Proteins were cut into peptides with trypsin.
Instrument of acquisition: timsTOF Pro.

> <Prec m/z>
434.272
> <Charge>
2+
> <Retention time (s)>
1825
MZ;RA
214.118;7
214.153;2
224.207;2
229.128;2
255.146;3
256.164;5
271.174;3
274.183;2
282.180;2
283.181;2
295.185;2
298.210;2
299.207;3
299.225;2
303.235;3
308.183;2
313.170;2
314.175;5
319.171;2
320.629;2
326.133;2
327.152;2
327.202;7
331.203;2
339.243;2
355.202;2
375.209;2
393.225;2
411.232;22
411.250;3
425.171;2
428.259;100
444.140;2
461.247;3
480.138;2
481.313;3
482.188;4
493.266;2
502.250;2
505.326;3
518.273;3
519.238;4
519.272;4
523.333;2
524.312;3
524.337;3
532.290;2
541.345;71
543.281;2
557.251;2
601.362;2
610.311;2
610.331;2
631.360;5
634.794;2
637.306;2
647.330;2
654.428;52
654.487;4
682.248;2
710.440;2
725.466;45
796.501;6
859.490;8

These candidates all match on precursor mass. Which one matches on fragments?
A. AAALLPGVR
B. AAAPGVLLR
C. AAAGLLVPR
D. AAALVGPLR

Pick A, AAALLPGVR. Matching b and y ions: 10 for A, 4 for B, 5 for C and 7 for D.

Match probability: 99%
Marked peaks: 274.183: y2, 331.203: y3, 428.259: y4, 541.345: y5, 271.174: y5^2+, 654.428: y6, 725.466: y7, 796.501: y8, 214.118: b3, 327.202: b4, 411.232: y4-17, 524.312: y5-17, 299.207: a4, 256.164: int AAL, 298.210: int ALL